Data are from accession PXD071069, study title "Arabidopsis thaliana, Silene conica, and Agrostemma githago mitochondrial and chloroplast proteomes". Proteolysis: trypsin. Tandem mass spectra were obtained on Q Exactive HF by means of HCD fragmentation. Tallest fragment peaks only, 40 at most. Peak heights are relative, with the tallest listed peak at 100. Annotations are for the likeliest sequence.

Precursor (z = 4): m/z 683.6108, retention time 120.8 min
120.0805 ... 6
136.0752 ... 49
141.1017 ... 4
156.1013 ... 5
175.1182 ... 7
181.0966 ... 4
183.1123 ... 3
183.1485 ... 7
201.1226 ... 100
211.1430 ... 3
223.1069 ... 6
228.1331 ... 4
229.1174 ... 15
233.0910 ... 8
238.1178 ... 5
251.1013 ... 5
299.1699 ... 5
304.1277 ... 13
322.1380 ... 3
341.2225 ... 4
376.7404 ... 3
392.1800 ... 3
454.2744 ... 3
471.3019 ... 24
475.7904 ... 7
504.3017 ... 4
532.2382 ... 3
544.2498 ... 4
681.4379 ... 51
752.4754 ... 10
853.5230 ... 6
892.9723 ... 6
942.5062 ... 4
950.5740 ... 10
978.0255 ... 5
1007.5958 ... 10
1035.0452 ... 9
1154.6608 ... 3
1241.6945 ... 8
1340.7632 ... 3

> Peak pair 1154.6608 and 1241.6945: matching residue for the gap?
Gap of 87.0337 observed, consistent with residue mass 87.0320 for serine (S).

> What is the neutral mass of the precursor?
Result 2730.414 Da; calc: (m/z − 1.00728) × 4.

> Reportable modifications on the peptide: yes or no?
Negative.

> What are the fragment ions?
| m/z | ion |
|---|---|
| 120.0805 | immonium F |
| 136.0752 | immonium Y |
| 175.1182 | y(1) |
| 183.1485 | int(PI-CO) |
| 201.1226 | a(2) |
| 211.1430 | int(PI) |
| 223.1069 | int(YS-CO) |
| 228.1331 | int(LN) |
| 229.1174 | b(2) |
| 233.0910 | int(YS-H2O) |
| 251.1013 | int(YS) |
| 299.1699 | int(ALN) |
| 304.1277 | int(YSA-H2O) |
| 322.1380 | int(YSA) |
| 341.2225 | y(6)^2 |
| 376.7404 | y(7)^2 |
| 392.1800 | b(3) |
| 454.2744 | y(4)-NH3 |
| 471.3019 | y(4) |
| 475.7904 | y(9)^2 |
| 504.3017 | y(10)^2 |
| 532.2382 | b(5)-H2O |
| 681.4379 | y(6) |
| 752.4754 | y(7) |
| 853.5230 | y(8) |
| 892.9723 | y(17)^2 |
| 942.5062 | y(18)^2 |
| 950.5740 | y(9) |
| 978.0255 | y(19)^2 |
| 1007.5958 | y(10) |
| 1035.0452 | y(20)^2 |
| 1154.6608 | y(11) |
| 1241.6945 | y(12) |
| 1340.7632 | y(13) |

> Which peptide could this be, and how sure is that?
#1 DIYSALNAVSGHYVSFGPTAPIPAKR [99%]

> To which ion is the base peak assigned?
m/z 201.1226 is assigned as a(2), that is, the first 2 residues (DI), charge 1+, minus CO.

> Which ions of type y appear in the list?
y1, y4, y6, y7, y8, y9, y10, y11, y12, y13, y17, y18, y19 and y20.

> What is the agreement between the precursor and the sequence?
m/z calculated: 683.6105. Resulting error: +0.4 ppm.

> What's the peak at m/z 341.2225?
Peak m/z 341.2225 -> y(6)^2: the last 6 residues (PIPAKR), charge 2+.